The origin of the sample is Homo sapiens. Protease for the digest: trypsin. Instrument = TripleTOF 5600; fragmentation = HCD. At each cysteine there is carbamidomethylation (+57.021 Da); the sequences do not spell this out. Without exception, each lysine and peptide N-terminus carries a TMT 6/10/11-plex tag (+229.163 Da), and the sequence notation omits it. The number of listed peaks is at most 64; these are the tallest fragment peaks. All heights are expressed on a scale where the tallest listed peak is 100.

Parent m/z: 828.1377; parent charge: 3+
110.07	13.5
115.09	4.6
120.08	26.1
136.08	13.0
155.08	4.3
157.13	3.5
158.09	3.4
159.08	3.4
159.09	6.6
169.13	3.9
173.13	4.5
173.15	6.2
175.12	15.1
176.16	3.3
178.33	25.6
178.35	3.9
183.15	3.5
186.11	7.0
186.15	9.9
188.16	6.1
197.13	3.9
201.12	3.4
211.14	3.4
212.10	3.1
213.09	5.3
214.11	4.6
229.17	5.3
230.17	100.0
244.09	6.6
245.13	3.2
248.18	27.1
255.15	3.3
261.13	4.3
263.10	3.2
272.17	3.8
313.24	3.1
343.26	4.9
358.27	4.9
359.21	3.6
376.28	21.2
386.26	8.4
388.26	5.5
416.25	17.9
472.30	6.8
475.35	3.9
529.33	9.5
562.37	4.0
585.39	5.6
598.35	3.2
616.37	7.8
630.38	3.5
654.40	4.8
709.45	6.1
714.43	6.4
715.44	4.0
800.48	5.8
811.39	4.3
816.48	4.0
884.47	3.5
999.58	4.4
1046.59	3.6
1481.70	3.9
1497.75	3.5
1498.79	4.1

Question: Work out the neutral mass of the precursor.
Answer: Subtract 1.00728 from the m/z and multiply the result by 3: 2481.391 Da.

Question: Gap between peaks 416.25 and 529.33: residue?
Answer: A gap of 113.08 fits leucine or isoleucine (L/I), residue mass 113.08.

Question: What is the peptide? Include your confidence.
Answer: WISVTTEEIRETVFSVK (prob. 99%)

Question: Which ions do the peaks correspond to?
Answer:
| m/z | ion |
|---|---|
| 120.08 | Imm-F |
| 159.09 | Imm-W |
| 230.17 | tag ion |
| 358.27 | y_1-H2O |
| 376.28 | y_1 |
| 388.26 | a_1 |
| 416.25 | b_1 |
| 475.35 | y_2 |
| 529.33 | b_2 |
| 562.37 | y_3 |
| 598.35 | b_3-H2O |
| 616.37 | b_3 |
| 654.40 | y_9 2+ |
| 709.45 | y_4 |
| 715.44 | b_4 |
| 816.48 | b_5 |
| 1046.59 | b_7 |

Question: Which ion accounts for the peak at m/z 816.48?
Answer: Assignment for m/z 816.48: b_5, i.e. the first 5 residues (WISVT), charge 1+.

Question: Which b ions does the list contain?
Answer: b1, b2, b3, b4, b5 and b7.

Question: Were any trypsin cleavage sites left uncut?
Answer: 1 (after R10).

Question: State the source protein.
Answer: Titin (TTN, Q8WZ42), residues 31798 to 31814.